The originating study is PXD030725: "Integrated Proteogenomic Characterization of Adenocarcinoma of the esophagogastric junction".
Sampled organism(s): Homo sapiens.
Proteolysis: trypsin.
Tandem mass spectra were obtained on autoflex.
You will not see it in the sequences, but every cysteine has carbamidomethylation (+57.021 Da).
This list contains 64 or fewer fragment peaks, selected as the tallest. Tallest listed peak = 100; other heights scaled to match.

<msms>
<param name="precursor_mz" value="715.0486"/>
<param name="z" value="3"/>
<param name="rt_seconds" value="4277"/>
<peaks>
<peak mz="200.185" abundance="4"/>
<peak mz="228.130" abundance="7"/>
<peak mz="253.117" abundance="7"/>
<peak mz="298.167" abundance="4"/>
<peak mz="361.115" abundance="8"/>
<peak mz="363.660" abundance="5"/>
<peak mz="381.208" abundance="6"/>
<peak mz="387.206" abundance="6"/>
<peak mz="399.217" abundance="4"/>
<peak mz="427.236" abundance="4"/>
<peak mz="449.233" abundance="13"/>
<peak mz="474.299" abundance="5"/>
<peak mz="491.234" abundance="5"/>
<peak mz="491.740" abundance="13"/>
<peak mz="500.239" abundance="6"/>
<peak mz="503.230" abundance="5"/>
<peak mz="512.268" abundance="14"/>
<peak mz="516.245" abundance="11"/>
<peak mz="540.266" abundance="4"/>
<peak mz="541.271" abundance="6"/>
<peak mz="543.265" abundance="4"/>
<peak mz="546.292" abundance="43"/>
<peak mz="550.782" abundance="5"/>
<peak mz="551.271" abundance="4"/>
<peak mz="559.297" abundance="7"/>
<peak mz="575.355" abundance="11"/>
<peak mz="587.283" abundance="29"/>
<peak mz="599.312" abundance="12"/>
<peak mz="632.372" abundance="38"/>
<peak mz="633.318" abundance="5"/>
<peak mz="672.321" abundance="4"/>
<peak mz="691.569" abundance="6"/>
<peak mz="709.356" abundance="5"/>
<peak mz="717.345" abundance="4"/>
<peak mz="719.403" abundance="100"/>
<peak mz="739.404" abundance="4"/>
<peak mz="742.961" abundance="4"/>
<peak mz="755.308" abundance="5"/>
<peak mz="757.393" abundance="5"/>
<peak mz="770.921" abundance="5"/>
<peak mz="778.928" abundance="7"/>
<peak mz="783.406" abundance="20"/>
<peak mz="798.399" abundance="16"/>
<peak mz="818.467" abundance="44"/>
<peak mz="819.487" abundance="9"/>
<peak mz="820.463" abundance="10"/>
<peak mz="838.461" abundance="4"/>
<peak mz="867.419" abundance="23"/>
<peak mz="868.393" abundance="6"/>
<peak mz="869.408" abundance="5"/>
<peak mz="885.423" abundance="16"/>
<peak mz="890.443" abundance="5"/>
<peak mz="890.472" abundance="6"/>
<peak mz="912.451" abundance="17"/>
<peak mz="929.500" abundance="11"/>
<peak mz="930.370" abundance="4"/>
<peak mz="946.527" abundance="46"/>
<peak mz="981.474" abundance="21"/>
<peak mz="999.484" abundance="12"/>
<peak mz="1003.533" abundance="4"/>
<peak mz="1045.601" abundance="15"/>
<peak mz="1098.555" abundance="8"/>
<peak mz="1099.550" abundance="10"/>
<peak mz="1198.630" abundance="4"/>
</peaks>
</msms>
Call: ILCEAPVESVVQVSGTVISR
Estimated probability: 99%
Chemical formula: C92H159N25O31S
Theoretical neutral mass: 2142.1355 Da
Explained intensity: 57%
Backbone bonds with an ion: 13 of 19
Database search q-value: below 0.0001
Observed mass: 2142.124 Da
Stretches of unproven order: I1-C3, P6-V7, V17-R20
Assignments: 361.115 -> internal-CEA; 387.206 -> b3; 474.299 -> y4; 512.268 -> internal-PVESV; 516.245 -> b4; 575.355 -> y5; 587.283 -> b5; 632.372 -> y6; 719.403 -> y7; 778.928 -> y15(2+); 783.406 -> b7; 818.467 -> y8; 912.451 -> b8; 929.500 -> y9-NH3; 946.527 -> y9; 981.474 -> b9-H2O; 999.484 -> b9; 1045.601 -> y10; 1098.555 -> b10; 1099.550 -> b10 13C